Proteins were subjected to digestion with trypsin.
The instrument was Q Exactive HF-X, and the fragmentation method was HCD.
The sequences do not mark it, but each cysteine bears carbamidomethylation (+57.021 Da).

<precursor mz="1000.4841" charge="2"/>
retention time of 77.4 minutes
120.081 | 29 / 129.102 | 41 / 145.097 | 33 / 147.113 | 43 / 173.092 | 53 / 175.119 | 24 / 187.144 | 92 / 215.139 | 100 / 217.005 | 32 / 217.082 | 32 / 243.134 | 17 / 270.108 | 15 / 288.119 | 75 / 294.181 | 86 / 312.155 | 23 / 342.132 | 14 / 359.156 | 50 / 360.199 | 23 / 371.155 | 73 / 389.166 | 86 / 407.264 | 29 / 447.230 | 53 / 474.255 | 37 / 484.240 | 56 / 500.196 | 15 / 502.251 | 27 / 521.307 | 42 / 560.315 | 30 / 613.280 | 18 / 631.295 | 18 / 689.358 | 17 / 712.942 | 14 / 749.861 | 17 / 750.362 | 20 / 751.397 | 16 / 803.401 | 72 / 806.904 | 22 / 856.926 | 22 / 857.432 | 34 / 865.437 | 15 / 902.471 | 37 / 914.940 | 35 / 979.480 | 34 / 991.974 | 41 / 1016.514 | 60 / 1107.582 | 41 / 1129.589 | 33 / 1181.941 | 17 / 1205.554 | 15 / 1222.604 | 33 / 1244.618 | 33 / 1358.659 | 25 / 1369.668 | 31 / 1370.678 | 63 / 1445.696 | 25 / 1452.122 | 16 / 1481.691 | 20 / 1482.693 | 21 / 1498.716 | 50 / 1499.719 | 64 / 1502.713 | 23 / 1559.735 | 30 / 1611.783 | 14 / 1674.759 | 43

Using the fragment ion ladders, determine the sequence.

The uncharged mass of the precursor at m/z 1000.4841 (2+) is 1998.954 Da.

The y ions, taken from the C-terminus, build up from water plus a proton (19.018):
y1 147.113: +128.095 = K
y2 294.181: +147.068 = F
y3 407.264: +113.083 = L/I
y4 521.307: +114.043 = N
y6 751.397: +230.090 = a gap that fits E + T, or M + V (order open)
y7 865.437: +114.040 = N
y8 979.480: +114.043 = N
y9 1107.582: +128.102 = K
y10 1222.604: +115.022 = D
y11 1369.668: +147.064 = F
y12 1498.716: +129.048 = E
Going from the last y ion to the whole peptide (MH+): 501.24 = a gap (residues unknown)

From the N-terminus, the b series, with one proton (1.007) as its origin:
b2 173.092: +172.085 = a gap that fits A + T (order open)
b3 288.119: +115.027 = D
b4 389.166: +101.047 = T
b5 502.251: +113.085 = L/I
b6 631.295: +129.044 = E

What the steps support is [172.085 Da]DTLEFDKNN[230.090 Da]NLFK; they leave the rest open. L = Leu or Ile.

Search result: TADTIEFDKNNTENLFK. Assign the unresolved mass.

- TA: calculated 172.085, observed 172.085
- TE: calculated 230.090, observed 230.090
Calculated mass 1998.953 Da; observed 1998.954 Da.

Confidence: near certain, 99%
Assignments:
* 120.081 = immonium F
* 129.102 = y_1-H2O+
* 145.097 = a_2+
* 147.113 = y_1+
* 173.092 = b_2+
* 187.144 = internal TI-CO
* 215.139 = internal TI
* 217.082 = internal DT
* 243.134 = internal IE
* 270.108 = b_3-H2O+
* 288.119 = b_3+
* 294.181 = y_2+
* 371.155 = b_4-H2O+
* 389.166 = b_4+
* 407.264 = y_3+
* 474.255 = a_5+
* 484.240 = b_5-H2O+
* 502.251 = b_5+
* 521.307 = y_4+
* 613.280 = b_6-H2O+
* 631.295 = b_6+
* 749.861 = y_12++
* 750.362 = y_12++ iso1
* 751.397 = y_6+
* 856.926 = y_14++
* 857.432 = y_14++ iso1
* 865.437 = y_7+
* 979.480 = y_8+
* 991.974 = prec-NH3++
* 1107.582 = y_9+
* 1222.604 = y_10+
* 1369.668 = y_11+
* 1481.691 = y_12-NH3+
* 1482.693 = y_12-NH3+ iso1
* 1498.716 = y_12+
* 1499.719 = y_12+ iso1